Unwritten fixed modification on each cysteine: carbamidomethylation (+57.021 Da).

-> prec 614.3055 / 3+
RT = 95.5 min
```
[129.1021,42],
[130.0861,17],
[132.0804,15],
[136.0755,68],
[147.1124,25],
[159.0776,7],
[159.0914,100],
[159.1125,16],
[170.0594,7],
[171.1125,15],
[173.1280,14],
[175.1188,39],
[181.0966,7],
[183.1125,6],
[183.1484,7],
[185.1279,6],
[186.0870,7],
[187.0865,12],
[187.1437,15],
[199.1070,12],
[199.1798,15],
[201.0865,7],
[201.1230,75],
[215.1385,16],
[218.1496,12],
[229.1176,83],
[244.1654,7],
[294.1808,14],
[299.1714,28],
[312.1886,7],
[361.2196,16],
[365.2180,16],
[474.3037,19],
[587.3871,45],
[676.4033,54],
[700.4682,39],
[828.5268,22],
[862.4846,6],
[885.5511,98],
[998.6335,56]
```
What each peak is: 147.1124 is y1 | 218.1496 is y2 | 365.2180 is y3 | 183.1125 is y3²⁺ | 676.4033 is y6 | 862.4846 is y7 | 159.0776 is b2 | 129.1021 is y1-H2O | 130.0861 is y1-NH3 | 201.1230 is y2-NH3 | 136.0755 is Y immonium | 159.0914 is W immonium
Top hit: ASNIETEAYWPTLFAK
Conf.: good
Alternatives: none close
Elemental formula: C86H125N19O26; Precursor mass error: -5.2 ppm; Matched intensity: 40%; Bond coverage: 6 of 15; Order taken from the database: A1-S2, N3-Y9, P11-L13

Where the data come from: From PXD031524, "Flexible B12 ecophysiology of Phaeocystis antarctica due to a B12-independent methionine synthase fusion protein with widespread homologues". Sample from Phaeocystis antarctica. Digestion protease: trypsin. Tandem mass spectra were obtained on Q Exactive.